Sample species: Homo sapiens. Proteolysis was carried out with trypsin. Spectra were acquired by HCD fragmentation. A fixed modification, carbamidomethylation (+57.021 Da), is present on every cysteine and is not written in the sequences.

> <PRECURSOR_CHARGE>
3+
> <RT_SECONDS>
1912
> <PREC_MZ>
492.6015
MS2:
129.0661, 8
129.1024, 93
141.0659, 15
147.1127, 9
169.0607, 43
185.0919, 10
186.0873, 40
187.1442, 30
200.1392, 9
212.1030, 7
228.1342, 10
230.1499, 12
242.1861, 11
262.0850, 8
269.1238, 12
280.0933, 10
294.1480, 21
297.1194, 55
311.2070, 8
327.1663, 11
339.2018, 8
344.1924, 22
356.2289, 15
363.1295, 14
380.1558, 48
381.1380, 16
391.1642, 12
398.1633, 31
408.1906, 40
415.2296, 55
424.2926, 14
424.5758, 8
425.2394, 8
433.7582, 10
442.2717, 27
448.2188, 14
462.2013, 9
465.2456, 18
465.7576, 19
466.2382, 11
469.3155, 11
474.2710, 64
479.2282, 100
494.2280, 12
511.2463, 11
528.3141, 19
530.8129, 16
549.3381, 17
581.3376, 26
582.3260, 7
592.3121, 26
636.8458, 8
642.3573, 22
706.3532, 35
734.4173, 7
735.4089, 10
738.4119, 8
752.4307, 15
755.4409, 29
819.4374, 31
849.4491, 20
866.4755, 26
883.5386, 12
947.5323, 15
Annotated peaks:
y1 +K: 147.1127
y2 +M[+15.9949]: 294.1480
y3 +N: 408.1906
y4 +A: 479.2282
y5 +I: 592.3121
y6 +N: 706.3532
y7 +L: 819.4374
y8 +K: 947.5323
y8 2+: 474.2710
y9 2+ +I: 530.8129
y10 2+ +T: 581.3376
y1-H2O: 129.1024
y2-CH4SO: 230.1499
y3-CH4SO: 344.1924
y3-NH3: 391.1642
y4-CH4SO: 415.2296
y4-NH3: 462.2013
y5-CH4SO: 528.3141
y6-CH4SO: 642.3573
y7-CH4SO: 755.4409
y8-CH4SO: 883.5386
y8-CH4SO 2+: 442.2717
y8-NH3 2+: 465.7576
y10-CH4SO 2+: 549.3381
y11-NH3 2+: 636.8458
b2-H2O: 169.0607
b3-H2O: 297.1194
b4-H2O: 398.1633
b5-H2O: 511.2463
b7-H2O: 752.4307
b8-H2O: 866.4755
internal GQ: 186.0873
internal LN-CO: 200.1392
internal LN: 228.1342
internal IK: 242.1861
internal NM[+15.9949]: 262.0850
internal KLN: 356.2289
internal IKLN: 469.3155
Ranking:
- EGQTIKLNIANM[+15.9949]K, 99%
Mods: oxidation on M12 | Chemical formula: C62H110N18O21S | Theoretical neutral mass: 1474.7814 Da | Bonds covered: 10 of 12 | Protein match: Adaptin ear-binding coat-associated protein 2 (NECAP2, Q9NVZ3) | Position in protein: 154-166 | Taxon: Homo sapiens | Precursor neutral mass: 1474.783 Da | Residues the ladder does not order: E1-Q3